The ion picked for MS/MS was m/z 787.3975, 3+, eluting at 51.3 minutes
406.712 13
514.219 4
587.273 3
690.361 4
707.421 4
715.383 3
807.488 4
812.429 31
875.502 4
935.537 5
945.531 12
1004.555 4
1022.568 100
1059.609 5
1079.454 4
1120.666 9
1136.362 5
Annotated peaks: none
Possible identities: no peptide assigned

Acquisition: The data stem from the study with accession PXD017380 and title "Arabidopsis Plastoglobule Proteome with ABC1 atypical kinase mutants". The sample was sourced from Arabidopsis thaliana. Sample details: strain: Col-0; time: 2.5 weeks growth; medium: soil, 16 hour photoperiod. The peptides result from digestion with trypsin. Measured on Q Exactive.